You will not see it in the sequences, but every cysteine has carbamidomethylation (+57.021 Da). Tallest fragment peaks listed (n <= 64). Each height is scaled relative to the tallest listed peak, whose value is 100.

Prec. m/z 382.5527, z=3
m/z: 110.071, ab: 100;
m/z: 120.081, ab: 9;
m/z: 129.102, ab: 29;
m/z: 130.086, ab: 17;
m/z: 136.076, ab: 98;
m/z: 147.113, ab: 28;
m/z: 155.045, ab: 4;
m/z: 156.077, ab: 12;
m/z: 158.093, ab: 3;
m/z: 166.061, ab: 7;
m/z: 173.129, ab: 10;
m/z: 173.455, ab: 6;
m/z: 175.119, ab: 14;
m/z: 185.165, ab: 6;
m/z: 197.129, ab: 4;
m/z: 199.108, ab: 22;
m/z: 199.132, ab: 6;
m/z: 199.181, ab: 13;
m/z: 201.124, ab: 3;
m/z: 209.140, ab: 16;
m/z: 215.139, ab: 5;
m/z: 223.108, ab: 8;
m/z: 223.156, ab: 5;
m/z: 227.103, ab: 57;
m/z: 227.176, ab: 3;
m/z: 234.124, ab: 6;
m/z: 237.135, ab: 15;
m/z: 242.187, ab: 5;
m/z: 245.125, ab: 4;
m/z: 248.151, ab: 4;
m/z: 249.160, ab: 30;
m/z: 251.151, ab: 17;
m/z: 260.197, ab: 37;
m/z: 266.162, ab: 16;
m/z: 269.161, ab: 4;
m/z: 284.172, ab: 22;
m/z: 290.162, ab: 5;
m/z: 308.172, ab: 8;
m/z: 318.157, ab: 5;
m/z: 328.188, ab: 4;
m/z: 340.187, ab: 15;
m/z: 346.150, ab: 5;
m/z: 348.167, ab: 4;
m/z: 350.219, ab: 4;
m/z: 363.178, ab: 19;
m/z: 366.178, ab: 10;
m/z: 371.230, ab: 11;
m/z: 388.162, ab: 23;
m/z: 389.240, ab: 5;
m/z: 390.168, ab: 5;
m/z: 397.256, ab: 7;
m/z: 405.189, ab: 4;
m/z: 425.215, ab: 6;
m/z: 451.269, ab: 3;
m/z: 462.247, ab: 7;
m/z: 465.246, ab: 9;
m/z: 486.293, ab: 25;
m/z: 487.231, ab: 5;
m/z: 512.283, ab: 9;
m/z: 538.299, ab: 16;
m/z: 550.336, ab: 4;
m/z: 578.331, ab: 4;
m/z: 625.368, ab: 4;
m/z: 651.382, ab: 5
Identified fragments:
147.113: y1 +K
284.172: y2 +H
397.256: y3 +L
199.132: y3^2
512.283: y4 +D
625.368: y5 +I
129.102: y1-H2O
130.086: y1-NH3
266.162: y2-H2O
155.045: b2-NH3
405.189: b4-NH3
308.172: int GIH
328.188: int VID
350.219: int IHV
366.178: int DLH
465.246: int HVID
110.071: imm(H)
Rank 1: NGIHVIDLHK
Est. probability: 99%
Modified residues: none
Formula: C51H84N16O14
Error: +0.9 ppm
Explained intensity: 32%
Bonds covered: 5 of 9
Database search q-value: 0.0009
Organism: Fusobacterium nucleatum
Precursor neutral mass: 1144.636 Da

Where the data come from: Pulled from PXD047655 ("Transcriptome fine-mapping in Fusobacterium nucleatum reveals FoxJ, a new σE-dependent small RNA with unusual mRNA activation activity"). In terms of species, the sample is from Fusobacterium nucleatum subsp. nucleatum ATCC 23726. Recorded for this sample: strain: ATCC 23726; material: cells; genome: NZ_CP028109.1. The peptides come from proteins digested with trypsin. The instrument was Orbitrap Fusion, and the fragmentation method was HCD.